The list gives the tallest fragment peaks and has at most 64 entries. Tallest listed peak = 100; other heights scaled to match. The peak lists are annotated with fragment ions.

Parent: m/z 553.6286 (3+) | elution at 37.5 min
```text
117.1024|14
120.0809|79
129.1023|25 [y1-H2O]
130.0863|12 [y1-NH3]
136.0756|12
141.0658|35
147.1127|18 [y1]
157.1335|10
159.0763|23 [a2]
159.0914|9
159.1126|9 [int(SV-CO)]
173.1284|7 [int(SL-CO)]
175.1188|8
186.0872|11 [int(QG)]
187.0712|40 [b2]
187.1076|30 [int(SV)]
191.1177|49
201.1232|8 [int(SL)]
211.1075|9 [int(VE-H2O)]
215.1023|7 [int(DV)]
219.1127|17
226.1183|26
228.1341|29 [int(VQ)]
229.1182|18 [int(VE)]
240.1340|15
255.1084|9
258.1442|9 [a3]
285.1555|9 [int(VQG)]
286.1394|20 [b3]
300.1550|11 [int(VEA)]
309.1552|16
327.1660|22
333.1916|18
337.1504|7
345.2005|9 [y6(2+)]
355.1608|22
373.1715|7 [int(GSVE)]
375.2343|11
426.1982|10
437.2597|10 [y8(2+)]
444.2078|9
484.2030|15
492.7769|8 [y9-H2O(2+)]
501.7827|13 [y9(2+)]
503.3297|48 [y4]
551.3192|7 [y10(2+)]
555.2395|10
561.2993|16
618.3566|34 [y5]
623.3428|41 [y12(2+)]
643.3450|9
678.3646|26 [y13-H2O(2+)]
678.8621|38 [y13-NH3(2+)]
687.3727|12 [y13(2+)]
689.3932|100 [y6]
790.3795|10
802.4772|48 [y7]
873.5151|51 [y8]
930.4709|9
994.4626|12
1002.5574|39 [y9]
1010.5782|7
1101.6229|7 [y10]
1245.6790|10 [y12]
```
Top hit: ADVQGSVEAIADSLRK [secure, 99%]
Mods: none | Formula: C69H119N21O26 | Calculated mass: 1657.8635 Da | Mass error: +0.3 ppm | Explained intensity: 62% | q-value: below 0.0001 | Protein match: Translation initiation factor IF-2 (infB, B6ENE2) | Species: Aliivibrio salmonicida | Precursor neutral mass: 1657.864 Da | Residues the ladder does not order: A1-D2, G5-S6, S13-R15

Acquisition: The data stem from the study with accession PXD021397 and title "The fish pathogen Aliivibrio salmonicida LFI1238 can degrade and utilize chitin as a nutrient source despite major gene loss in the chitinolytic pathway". In terms of species, the sample is from Aliivibrio salmonicida LFI1238. Experimental condition: strain: LFI1238; medium: minimal medium with 1% beta-chitin as sole carbon source; time: mid-exponential phase. Digestion was done with trypsin. Instrument: Q Exactive; fragmentation: HCD.